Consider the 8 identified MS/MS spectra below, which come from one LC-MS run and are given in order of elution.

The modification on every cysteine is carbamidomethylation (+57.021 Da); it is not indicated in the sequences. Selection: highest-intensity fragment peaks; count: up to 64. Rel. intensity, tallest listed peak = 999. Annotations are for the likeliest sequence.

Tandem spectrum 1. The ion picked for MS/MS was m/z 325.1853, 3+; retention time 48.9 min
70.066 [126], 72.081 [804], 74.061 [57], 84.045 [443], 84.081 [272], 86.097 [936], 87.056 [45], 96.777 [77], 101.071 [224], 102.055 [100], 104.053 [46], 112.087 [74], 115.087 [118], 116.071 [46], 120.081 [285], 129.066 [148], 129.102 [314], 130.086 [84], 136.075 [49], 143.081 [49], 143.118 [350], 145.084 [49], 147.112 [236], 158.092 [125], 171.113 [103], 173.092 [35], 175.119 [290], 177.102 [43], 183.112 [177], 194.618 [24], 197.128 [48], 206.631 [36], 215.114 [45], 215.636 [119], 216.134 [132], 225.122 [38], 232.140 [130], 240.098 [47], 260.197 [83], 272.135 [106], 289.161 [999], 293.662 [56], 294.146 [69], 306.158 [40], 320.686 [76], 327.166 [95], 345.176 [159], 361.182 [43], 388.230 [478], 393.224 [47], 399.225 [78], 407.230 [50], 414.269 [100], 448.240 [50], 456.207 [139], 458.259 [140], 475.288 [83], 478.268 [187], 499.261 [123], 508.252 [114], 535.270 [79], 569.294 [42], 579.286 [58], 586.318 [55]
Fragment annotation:
y(3)	289.161
immonium L/I	86.097
immonium V	72.081
y(4)	388.230
immonium E-18	84.045
y(1)	175.119
immonium K-17	84.081
immonium Q	101.071
b(3)	345.176
b(4)	458.259
b(2)	216.134
y(2)	232.140
y(1)-17	158.092
y(5)-17	499.261
y(3)-17	272.135
immonium E	102.055
b(3)-18	327.166
immonium R-17	112.087
b(5)^2+	293.662
b(5)	586.318
y(3)^2+	145.084
y(2)-17	215.114
b(5)-17	569.294
b(3)^2+	173.092
y(4)^2+	194.618
Top hit: SKELQVGGR
Reliability: very strong
Modifications: none; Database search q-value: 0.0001

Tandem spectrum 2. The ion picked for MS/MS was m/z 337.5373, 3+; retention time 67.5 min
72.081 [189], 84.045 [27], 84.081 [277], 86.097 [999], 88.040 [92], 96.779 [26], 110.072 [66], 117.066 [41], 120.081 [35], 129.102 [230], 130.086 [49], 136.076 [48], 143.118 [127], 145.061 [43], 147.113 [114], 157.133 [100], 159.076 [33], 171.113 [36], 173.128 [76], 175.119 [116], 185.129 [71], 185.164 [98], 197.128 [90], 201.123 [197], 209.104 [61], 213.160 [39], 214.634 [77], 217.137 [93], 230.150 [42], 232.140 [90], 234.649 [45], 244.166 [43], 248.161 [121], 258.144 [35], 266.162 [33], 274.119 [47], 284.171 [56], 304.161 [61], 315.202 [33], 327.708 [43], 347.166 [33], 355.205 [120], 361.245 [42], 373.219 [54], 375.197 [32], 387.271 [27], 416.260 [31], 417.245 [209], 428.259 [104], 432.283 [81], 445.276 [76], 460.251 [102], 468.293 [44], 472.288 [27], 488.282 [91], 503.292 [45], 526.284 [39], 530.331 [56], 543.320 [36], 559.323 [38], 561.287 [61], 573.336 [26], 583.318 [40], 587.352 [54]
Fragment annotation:
immonium L/I	86.097
immonium K-17	84.081
y(1)-18	129.102
immonium V	72.081
y(3)	355.205
y(1)	147.113
immonium D	88.040
immonium H	110.072
y(2)	284.171
y(1)-17	130.086
y(4)^2+	234.649
y(4)	468.293
y(5)	583.318
b(5)-17	526.284
b(3)	315.202
y(2)-18	266.162
Top hit: KVSLDLAHK
Reliability: very strong
Modifications: none; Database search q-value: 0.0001

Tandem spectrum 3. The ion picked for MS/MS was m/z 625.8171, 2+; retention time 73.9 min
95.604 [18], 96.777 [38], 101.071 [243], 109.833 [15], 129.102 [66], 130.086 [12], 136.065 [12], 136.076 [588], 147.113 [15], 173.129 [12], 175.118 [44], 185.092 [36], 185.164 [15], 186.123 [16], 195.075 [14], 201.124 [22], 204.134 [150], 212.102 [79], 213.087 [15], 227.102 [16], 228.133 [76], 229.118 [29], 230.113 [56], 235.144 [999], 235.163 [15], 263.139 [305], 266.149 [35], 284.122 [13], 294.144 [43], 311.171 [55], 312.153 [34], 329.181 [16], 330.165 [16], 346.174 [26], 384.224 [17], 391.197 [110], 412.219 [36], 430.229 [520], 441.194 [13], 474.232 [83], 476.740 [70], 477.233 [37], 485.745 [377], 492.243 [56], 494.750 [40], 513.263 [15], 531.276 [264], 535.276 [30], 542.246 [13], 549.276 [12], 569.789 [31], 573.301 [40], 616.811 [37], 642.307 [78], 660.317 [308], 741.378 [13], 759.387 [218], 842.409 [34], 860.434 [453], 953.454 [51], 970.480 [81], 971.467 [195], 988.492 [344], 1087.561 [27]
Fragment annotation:
a(2)	235.144
immonium Y	136.076
y(4)	430.229
y(8)	860.434
y(9)-18^2+	485.745
y(9)	988.492
y(6)	660.317
b(2)	263.139
y(5)	531.276
immonium Q	101.071
y(7)	759.387
y(9)-17	971.467
y(2)	204.134
b(3)	391.197
b(4)-18	474.232
y(9)-18	970.480
internal-QT-18	212.102
y(6)-18	642.307
internal-VQ	228.133
y(1)-18	129.102
b(4)	492.243
internal-QT	230.113
internal-VQT-18	311.171
y(9)^2+	494.750
b(5)-18	573.301
p-18^2+	616.811
y(4)-18	412.219
internal-TVE-18	312.153
y(10)-18^2+	535.276
internal-VE	229.118
y(10)	1087.561
internal-TV	201.124
y(2)-18	186.123
internal-TVE	330.165
internal-PE	227.102
internal-VQT	329.181
y(1)	147.113
y(5)-18	513.263
internal-PEG	284.122
y(7)-18	741.378
internal-TV-28	173.129
y(1)-17	130.086
Top hit: YVQTVETPEGK
Reliability: very strong
Modifications: none; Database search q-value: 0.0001

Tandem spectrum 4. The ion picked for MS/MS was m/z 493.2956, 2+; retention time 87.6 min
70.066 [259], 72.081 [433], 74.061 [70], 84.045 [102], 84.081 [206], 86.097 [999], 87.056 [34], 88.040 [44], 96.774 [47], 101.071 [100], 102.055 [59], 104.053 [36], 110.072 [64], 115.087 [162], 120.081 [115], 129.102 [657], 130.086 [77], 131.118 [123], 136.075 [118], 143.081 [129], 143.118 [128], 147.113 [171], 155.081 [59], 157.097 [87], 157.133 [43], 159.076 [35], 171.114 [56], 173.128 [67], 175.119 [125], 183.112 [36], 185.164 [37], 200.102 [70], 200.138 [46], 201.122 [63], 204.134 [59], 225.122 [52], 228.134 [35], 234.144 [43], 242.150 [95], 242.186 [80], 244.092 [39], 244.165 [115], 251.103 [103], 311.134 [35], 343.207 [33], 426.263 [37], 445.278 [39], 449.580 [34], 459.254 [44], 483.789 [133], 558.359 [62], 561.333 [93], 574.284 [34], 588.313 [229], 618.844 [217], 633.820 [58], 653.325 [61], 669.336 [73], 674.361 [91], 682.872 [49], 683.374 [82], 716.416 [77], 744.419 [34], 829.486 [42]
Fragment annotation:
immonium L/I	86.097
a(2)	129.102
immonium V	72.081
immonium P	70.066
y(5)	588.313
immonium K-17	84.081
y(1)	147.113
b(2)	157.097
a(3)	242.186
y(1)-17	130.086
y(2)	234.144
y(7)	829.486
internal-AS	159.076
Top hit: GVLKPWASK
Reliability: very strong
Modifications: none; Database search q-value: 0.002

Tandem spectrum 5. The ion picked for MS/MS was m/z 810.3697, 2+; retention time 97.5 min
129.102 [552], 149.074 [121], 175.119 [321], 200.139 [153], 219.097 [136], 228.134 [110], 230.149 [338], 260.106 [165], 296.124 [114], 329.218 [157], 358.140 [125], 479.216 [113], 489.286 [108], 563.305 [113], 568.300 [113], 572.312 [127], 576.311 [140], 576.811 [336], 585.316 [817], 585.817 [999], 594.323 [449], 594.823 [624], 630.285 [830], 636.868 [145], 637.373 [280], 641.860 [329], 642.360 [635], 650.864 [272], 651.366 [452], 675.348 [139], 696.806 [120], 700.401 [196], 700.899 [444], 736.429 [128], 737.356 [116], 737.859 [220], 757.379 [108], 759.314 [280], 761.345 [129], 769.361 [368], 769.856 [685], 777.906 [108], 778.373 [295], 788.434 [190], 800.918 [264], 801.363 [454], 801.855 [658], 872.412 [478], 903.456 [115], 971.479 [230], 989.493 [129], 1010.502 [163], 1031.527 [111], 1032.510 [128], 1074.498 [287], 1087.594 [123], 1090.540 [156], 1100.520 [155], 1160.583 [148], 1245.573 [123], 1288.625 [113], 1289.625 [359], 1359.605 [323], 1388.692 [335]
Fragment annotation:
p-17^2+	801.855
p-18^2+	801.363
y(1)	175.119
p-64^2+	778.373
y(8)	1074.498
y(8)-64	1010.502
a(2)	200.139
b(3)-17	358.140
y(10)	1245.573
y(11)^2+	696.806
b(2)	228.134
Top hit: QVM[+15.9949]GNPHLM[+15.9949]EFER
Reliability: strong
Modifications: oxidation on M3 and oxidation on M9; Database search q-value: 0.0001
Likely interfering peptide: MQDGSEVLEPDENR (2+), giving b(2) 260.106, y(5) 630.285, y(7) 872.412, y(8) 971.479, y(9) 1100.520, y(12) 1359.605

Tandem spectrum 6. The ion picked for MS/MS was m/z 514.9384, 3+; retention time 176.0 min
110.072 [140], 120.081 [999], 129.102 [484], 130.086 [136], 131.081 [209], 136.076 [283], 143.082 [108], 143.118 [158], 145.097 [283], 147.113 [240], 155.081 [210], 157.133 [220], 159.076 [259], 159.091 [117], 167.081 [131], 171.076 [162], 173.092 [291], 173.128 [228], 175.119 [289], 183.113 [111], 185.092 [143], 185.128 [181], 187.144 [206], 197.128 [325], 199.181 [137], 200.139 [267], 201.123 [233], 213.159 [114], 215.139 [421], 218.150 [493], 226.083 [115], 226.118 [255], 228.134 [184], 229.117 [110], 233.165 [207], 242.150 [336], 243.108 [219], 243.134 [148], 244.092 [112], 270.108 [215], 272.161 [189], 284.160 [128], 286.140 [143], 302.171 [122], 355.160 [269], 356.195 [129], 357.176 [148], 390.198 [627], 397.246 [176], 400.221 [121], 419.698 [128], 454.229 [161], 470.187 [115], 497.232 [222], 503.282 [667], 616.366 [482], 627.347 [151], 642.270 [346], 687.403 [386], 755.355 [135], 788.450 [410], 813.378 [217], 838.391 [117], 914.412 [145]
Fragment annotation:
y(5)	503.282
y(4)	390.198
y(2)	218.150
y(1)-18	129.102
y(6)	616.366
y(8)	788.450
y(7)	687.403
b(6)	642.270
b(2)	173.092
a(2)	145.097
internal-PQE	355.160
y(2)-18	200.139
y(1)	147.113
y(2)-17	201.123
b(3)-18	270.108
b(2)-18	155.081
internal-IGDA	357.176
internal-IGD	286.140
y(1)-17	130.086
b(7)	755.355
b(8)-18	838.391
internal-DPQE	470.187
internal-GDA	244.092
Top hit: ATDPQELTALIGDAK
Reliability: very strong
Modifications: none; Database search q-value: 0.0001

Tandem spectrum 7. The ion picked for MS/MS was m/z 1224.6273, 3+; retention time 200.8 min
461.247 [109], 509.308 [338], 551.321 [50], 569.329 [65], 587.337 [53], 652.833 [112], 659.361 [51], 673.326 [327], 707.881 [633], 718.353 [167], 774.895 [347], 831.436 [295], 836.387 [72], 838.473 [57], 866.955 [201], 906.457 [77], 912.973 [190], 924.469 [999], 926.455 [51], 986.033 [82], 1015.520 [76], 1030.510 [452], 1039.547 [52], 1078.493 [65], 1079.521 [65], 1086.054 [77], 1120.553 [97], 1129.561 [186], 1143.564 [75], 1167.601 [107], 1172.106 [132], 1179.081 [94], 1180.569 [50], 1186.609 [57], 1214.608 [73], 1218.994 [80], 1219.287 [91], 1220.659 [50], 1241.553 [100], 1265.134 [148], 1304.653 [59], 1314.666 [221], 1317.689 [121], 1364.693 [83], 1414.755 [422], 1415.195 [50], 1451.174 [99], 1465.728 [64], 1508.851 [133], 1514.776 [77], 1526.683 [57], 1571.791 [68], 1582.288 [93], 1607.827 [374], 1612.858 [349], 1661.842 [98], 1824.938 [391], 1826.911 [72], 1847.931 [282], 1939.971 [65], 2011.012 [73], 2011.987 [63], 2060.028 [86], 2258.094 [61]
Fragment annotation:
b(16)^2+	924.469
y(14)^2+	707.881
b(18)^2+	1030.510
y(14)	1414.755
y(18)	1824.938
y(16)	1612.858
b(13)^2+	774.895
y(5)	509.308
b(14)^2+	831.436
b(16)	1847.931
b(15)^2+	866.955
y(18)^2+	912.973
b(20)^2+	1129.561
b(12)^2+	718.353
b(11)^2+	652.833
b(10)	1167.601
b(20)-18^2+	1120.553
b(29)^2+	1582.288
b(18)	2060.028
y(26)-18^2+	1364.693
y(20)	2011.012
y(19)	1939.971
b(20)	2258.094
b(11)	1304.653
y(8)	838.473
b(9)	1039.547
b(8)	926.455
y(13)^2+	659.361
y(12)	1220.659
Top hit: DSERPEIVLQHMLIADPDPTPPPEGVSLEPPAPK
Reliability: strong
Modifications: none; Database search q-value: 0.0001

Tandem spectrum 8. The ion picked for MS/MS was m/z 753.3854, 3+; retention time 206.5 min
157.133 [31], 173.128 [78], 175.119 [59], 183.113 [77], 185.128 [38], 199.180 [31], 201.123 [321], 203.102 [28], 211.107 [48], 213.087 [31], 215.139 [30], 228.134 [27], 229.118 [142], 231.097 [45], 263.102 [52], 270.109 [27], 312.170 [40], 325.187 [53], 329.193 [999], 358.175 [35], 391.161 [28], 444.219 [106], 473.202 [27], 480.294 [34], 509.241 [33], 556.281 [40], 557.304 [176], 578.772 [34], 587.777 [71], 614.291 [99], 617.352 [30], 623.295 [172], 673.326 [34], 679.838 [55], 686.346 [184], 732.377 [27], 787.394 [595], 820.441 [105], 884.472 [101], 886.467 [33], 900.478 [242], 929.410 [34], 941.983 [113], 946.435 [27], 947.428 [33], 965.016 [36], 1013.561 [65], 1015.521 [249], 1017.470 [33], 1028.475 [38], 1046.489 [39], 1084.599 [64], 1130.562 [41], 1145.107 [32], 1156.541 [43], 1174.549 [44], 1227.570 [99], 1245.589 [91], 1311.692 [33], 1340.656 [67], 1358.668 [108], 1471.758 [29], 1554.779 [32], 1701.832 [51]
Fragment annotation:
y(3)	329.193
y(7)	787.394
a(2)	201.123
y(18)^2+	1015.521
y(8)	900.478
y(6)	686.346
y(5)	557.304
b(11)^2+	623.295
b(2)	229.118
y(17)^2+	941.983
b(12)	1358.668
y(4)	444.219
y(15)^2+	820.441
y(16)^2+	884.472
b(11)-18	1227.570
b(11)-18^2+	614.291
b(11)	1245.589
b(10)^2+	587.777
b(12)-18	1340.656
y(9)	1013.561
y(10)	1084.599
y(1)	175.119
b(12)^2+	679.838
internal-FD	263.102
b(15)	1701.832
b(2)-18	211.107
internal-TE	231.097
b(10)	1174.549
b(10)-18	1156.541
y(3)-17	312.170
b(9)	1046.489
internal-AL	185.128
b(9)-18	1028.475
b(3)-18	358.175
b(10)-18^2+	578.772
b(8)-18	929.410
b(8)	947.428
b(14)-18	1554.779
internal-DP	213.087
internal-AL-28	157.133
internal-IT	215.139
b(13)	1471.758
internal-TE-28	203.102
internal-FDQ	391.161
internal-VQ	228.134
internal-DPG	270.109
b(4)-18	473.202
Top hit: EVFDQGDRVQALITELDPGR
Reliability: very strong
Modifications: none; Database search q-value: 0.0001

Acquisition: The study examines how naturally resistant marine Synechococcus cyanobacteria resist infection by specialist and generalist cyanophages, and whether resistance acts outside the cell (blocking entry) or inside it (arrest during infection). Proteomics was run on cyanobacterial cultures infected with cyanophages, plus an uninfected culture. The sample: organism: Synechococcus; treatment: cyanophage infection. The peptides come from proteins digested with trypsin. Mass spectrometer Q Exactive, fragmentation HCD.